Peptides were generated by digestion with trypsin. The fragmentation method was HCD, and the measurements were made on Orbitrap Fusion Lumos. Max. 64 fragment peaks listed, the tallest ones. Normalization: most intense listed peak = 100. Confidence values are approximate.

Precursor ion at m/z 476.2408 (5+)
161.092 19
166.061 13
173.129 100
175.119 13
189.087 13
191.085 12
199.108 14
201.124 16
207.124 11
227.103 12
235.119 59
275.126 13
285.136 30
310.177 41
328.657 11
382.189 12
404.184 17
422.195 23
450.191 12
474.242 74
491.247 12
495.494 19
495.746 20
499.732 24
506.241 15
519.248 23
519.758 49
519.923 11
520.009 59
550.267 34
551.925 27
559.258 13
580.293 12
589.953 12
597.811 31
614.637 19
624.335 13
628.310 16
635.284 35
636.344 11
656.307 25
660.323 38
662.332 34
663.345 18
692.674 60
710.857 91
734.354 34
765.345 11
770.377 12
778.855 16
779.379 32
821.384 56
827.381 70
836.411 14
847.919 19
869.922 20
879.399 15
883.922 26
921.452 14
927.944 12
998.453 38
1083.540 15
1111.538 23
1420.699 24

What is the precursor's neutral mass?
2376.168 Da, calculated as (m/z − 1.00728) × 5.

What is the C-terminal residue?
Lysine (K)

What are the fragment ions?
161.092,a2+
189.087,b2+
310.177,y2+
382.189,PHF internal
422.195,HFH internal
474.242,y12+++
519.248,PHFH internal
519.923,y13+++
559.258,HFHH internal
597.811,y10++
614.637,y15+++
624.335,y5+
656.307,PHFHH internal
660.323,y16+++
662.332,y11++
692.674,y17+++
710.857,y12++
770.377,y13-H2O++
836.411,y7+
847.919,y14++
921.452,y15++
1420.699,y12+

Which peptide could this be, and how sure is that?
TSLPHFHHPETTRPDSNIYK
Conf.: secure, 99%
Could also be: none in contention

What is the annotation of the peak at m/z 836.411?
The peak at m/z 836.411 comes from y7+, that is, the last 7 residues (PDSNIYK), charge 1+.

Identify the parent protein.
Dematin (Dmtn, Q9WV69), residues 123 to 142.

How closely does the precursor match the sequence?
Referenced to the computed m/z of 476.2395, the error is +2.7 ppm.

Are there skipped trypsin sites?
No missed sites.